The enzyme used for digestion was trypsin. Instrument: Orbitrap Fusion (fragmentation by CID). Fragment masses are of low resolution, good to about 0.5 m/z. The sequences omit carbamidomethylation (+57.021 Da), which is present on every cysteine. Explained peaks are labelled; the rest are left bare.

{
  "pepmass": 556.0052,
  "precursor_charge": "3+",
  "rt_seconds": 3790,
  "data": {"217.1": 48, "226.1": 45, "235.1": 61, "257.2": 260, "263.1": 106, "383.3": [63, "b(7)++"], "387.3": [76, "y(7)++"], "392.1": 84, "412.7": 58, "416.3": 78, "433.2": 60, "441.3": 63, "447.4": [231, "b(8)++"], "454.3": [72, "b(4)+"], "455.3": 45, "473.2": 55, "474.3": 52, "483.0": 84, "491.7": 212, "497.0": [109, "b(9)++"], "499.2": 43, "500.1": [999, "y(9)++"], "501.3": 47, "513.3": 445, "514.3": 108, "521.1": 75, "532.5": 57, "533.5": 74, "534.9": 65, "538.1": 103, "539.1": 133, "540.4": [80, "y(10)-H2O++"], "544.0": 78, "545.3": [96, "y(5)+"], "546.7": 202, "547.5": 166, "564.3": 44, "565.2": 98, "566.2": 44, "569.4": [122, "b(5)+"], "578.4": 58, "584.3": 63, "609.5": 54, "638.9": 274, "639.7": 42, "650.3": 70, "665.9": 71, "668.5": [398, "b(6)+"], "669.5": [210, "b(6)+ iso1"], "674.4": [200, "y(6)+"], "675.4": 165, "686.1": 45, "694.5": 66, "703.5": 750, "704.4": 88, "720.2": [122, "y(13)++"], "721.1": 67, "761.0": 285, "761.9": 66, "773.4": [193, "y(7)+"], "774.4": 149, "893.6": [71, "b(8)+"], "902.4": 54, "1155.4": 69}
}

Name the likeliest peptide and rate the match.
VKLIDVPQVEDIVAK (very strong)

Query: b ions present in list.
b4, b5, b6, b7, b8 and b9.

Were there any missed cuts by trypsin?
The sequence shows 1: after K2.

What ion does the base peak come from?
At m/z 500.1 the ion is y(9)++, which denotes the last 9 residues (PQVEDIVAK), charge 2+.

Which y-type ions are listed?
y5, y6, y7, y9 and y13.